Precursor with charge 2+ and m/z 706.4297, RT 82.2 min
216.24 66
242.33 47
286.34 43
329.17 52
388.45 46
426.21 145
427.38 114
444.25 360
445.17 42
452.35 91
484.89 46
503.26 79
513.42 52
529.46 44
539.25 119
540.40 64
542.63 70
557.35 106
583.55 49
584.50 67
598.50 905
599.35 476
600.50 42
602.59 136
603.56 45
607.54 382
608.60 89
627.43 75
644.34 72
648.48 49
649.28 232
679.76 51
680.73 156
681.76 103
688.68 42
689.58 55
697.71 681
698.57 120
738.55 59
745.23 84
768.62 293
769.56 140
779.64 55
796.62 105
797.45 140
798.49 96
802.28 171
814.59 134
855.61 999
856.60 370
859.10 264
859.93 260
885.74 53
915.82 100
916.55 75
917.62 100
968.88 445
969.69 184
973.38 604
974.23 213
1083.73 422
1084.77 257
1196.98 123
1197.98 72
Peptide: NTLDISAVPILKK (99%)
Calculated mass: 1410.8446 Da
Mass error: +0.2 ppm
Backbone bonds with an ion: 7 of 12
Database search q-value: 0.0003
Order not fixed by the main ion series: N1-T2, A7-V8, P9-I10, L11-K13
Assigned peaks:
| m/z | ion |
|---|---|
| 388.45 | y3 |
| 598.50 | y5 |
| 768.62 | y7 |
| 855.61 | y8 |
| 968.88 | y9 |
| 484.89 | y9^2 |
| 1083.73 | y10 |
| 542.63 | y10^2 |
| 1196.98 | y11 |
| 216.24 | b2 |
| 329.17 | b3 |
| 444.25 | b4 |
| 557.35 | b5 |
| 644.34 | b6 |
| 814.59 | b8 |
| 426.21 | b4-H2O |
| 539.25 | b5-H2O |
| 627.43 | b6-NH3 |
| 797.45 | b8-NH3 |
| 529.46 | a5 |
| 445.17 | b4 iso1 |
| 599.35 | y5 iso1 |
| 769.56 | y7 iso1 |
| 856.60 | y8 iso1 |
| 969.69 | y9 iso1 |
| 1084.77 | y10 iso1 |
| 1197.98 | y11 iso1 |

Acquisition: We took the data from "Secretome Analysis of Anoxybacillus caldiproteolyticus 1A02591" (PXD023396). The origin of the sample is Thermaerobacillus caldiproteolyticus. Sample conditions: strain: 1A02591; material: culture supernatant (secretome); medium: casein medium (0.3% casein, 0.2% yeast extract, artificial seawater, pH 7.5); time: 12 h growth at 55°C; extract: TCA/acetone precipitated proteins, trypsin digest; genome: JAEILW000000000. Protein digestion was performed with trypsin. For these measurements the instrument was LTQ Orbitrap Elite and fragmentation was done by CID. Fragment m/z values are accurate only to about 0.5.